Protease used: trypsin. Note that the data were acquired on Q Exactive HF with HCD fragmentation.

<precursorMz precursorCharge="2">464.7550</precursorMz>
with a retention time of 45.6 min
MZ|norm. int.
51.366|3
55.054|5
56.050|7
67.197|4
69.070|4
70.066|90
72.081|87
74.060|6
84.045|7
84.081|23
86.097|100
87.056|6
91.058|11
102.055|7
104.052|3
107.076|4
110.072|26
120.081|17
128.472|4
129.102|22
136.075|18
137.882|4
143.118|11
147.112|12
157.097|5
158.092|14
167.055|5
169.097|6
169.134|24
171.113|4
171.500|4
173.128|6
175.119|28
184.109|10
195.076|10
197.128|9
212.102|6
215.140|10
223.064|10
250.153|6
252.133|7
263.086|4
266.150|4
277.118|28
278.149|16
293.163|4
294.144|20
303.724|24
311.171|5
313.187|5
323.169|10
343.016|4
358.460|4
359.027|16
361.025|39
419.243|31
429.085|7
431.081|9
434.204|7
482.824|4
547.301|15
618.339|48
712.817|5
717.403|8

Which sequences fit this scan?
NPVAQIMR, firm

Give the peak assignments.
175.119 -> y1, 419.243 -> y3, 547.301 -> y4, 618.339 -> y5, 717.403 -> y6, 212.102 -> b2, 311.171 -> b3, 158.092 -> y1-NH3, 195.076 -> b2-NH3, 293.163 -> b3-H2O, 294.144 -> b3-NH3, 87.056 -> a1, 184.109 -> a2, 143.118 -> VA-CO internal, 169.134 -> PV-CO internal, 171.113 -> VA internal, 197.128 -> PV internal, 313.187 -> AQI internal, 70.066 -> P immonium, 72.081 -> V immonium, 84.045 -> Q-NH3 immonium, 86.097 -> L/I immonium, 104.052 -> M immonium

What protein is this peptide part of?
Transporter (FTRO_0060930, A0A3F3H238), residues 284 to 291.